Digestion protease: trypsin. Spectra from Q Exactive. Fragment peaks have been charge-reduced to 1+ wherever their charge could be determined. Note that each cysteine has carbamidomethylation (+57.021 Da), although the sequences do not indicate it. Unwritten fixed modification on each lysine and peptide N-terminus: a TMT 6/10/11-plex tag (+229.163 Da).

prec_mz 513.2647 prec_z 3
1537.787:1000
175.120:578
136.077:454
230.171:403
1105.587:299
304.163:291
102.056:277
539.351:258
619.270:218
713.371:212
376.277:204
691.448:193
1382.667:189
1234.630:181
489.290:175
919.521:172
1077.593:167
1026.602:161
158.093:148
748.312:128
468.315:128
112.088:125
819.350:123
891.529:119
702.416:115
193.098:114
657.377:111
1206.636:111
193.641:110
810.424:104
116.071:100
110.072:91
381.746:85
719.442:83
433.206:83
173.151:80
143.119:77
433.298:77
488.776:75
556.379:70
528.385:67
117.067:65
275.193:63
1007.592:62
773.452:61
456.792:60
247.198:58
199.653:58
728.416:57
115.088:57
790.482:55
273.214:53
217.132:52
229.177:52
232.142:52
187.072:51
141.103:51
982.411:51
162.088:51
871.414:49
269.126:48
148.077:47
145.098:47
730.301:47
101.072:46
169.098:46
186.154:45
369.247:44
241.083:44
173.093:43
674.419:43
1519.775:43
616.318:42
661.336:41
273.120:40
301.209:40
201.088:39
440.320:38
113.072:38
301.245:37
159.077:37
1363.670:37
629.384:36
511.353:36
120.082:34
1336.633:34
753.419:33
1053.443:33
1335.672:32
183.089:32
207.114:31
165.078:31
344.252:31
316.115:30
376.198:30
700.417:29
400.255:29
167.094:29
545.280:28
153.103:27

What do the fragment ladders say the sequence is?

Precursor m/z = 513.2647, charge = 3+, neutral mass = 1536.772 Da.

y fragments, read from the C-terminus, starting with one water and one proton (19.018):
y1 175.120: +156.102 = R
y2 304.163: +129.043 = E
y3 433.206: +129.043 = E
y? 619.270: +186.064 = maybe W, or A + D, or E + G; order not shown
y? 748.312: +129.042 = E
y? 819.350: +71.038 = A
y? 982.411: +163.061 = Y
y? 1053.443: +71.032 = A
Delta (MH+ - last y): 484.34 = maybe R + V, after taking off the terminal +229.16; order not shown

b ions in order from the N-terminus, measured from a proton (1.007):
b? 556.379: +555.372 = an open gap
b? 719.442: +163.063 = Y
b? 790.482: +71.040 = A
b? 919.521: +129.039 = E
b? 1105.587: +186.066 = maybe W, or A + D, or E + G; order not shown
b? 1234.630: +129.043 = E
b? 1363.670: +129.040 = E
Interval from the last b ion to the full peptide (MH+ less H2O): 156.10 = R

These steps get as far as [484.34 Da]AYAE[186.066 Da]EER, leaving the gaps open.

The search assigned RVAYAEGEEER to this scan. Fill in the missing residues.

484.34: [TMT6plex]-RV, 484.332 by calculation
186.066: GE, 186.064 by calculation
The whole peptide comes to 1536.774 Da, against 1536.772 measured.

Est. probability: 0.99
Assigned peaks: 1537.787 precursor+, 175.120 y1+, 136.077 immonium Y, 230.171 cleaved tag, 1105.587 b8+, 304.163 y2+, 102.056 immonium E, 539.351 b3-NH3+, 619.270 y5+, 691.448 a4+, 1234.630 b9+, 919.521 b6+, 1077.593 a8+, 158.093 y1-NH3+, 748.312 y6+, 468.315 b2-NH3+, 112.088 immonium R-NH3, 819.350 y7+, 891.529 a6+, 702.416 b4-NH3+, 1206.636 a9+, 193.641 b1++, 719.442 b4+, 433.206 y3+, 488.776 b7++, 556.379 b3+, 528.385 a3+, 773.452 b5-NH3+, 790.482 b5+, 982.411 y8+, 730.301 y6-H2O+, 1363.670 b10+, 1053.443 y9+, 1335.672 a10+, 316.115 internal EGE